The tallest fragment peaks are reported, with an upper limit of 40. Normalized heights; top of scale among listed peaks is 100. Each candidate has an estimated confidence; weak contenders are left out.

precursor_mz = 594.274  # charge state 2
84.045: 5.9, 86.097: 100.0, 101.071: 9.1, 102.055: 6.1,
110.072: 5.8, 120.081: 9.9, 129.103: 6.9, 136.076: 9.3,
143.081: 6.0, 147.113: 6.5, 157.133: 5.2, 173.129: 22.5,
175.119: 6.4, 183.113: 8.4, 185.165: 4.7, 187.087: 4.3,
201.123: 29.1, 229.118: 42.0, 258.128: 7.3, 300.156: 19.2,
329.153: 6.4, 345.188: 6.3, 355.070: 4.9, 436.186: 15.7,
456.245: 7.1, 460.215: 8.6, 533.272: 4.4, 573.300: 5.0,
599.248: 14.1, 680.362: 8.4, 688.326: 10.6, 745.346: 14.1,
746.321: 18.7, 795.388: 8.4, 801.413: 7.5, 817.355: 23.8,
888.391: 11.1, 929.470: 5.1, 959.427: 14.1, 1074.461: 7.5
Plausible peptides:
1. LDAAAFYC(+57.02)EK (0.99)
Mods: carbamidomethylation on C8
Theoretical neutral mass: 1186.5329 Da
Matched intensity: 67%
Bond coverage: 8 of 9
From protein: Formimidoyltransferase-cyclodeaminase (FTCD, O95954)
Measured neutral mass: 1186.533 Da
Stretches of unproven order: C8-E9
Fragment annotation: {"Imm-L/I": 86.097, "b2": 229.118, "a2": 201.123, "y6": 817.355, "b3": 300.156, "y5": 746.321, "y3": 436.186, "y4": 599.248, "y8": 959.427, "y7": 888.391, "Imm-F": 120.081, "Imm-Y": 136.076, "y9": 1074.461, "y1-H2O": 129.103, "y1": 147.113, "Imm-E": 102.055, "int AA": 143.081, "Imm-E-H2O": 84.045}

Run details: Sample source (organism): Homo sapiens. The sample: run type: fraction series; strain: Hep3B; material: cells; health: hepatocellular carcinoma; method: Q Exactive, data-dependent LC-MS/MS; fraction: fraction 2. Fragmentation = HCD.